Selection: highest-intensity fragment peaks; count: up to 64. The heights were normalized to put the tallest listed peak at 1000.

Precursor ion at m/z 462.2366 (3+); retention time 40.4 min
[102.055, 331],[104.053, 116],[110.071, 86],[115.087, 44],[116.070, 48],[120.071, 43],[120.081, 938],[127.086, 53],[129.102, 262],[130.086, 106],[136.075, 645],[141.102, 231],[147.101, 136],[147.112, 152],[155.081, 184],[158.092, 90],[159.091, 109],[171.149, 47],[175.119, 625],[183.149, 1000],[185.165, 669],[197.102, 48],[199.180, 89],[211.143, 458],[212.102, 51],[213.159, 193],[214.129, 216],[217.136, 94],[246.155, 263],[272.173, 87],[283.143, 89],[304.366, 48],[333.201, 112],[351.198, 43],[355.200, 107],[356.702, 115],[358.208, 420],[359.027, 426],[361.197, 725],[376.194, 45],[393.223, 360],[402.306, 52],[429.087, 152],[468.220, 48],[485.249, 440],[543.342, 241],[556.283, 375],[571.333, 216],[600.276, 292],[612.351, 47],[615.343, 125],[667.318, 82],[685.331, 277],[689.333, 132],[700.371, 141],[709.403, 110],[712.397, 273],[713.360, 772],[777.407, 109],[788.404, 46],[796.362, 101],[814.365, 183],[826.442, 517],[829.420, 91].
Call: GRFPIEEYFAR
Probability correct: 0.99
Runners-up: nothing close
PTMs: none
Molecular formula: C65H93N17O17
Monoisotopic mass: 1383.6935 Da
Share of listed intensity explained: 41%
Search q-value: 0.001
Annotated peaks: {"102.055": "imm(E)", "120.081": "imm(F)", "136.075": "imm(Y)", "158.092": "y1-NH3", "175.119": "y1", "197.102": "b2-NH3", "214.129": "b2", "246.155": "y2", "333.201": "a3", "361.197": "b3", "376.194": "y3-NH3", "393.223": "y3", "543.342": "a5", "556.283": "y4", "571.333": "b5", "667.318": "y5-H2O", "685.331": "y5", "700.371": "b6", "796.362": "y6-H2O", "814.365": "y6", "829.420": "b7"}

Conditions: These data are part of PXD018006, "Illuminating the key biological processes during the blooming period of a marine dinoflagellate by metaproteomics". The biological source of the sample is Prorocentrum donghaiense. Conditions of this sample: material: cells (field phytoplankton); setting: coastal sea, dinoflagellate bloom area; extract: tryptic peptides, high-pH reversed-phase fraction. Enzymatic digestion was performed using trypsin. Which instrument and fragmentation? Q Exactive HF and HCD.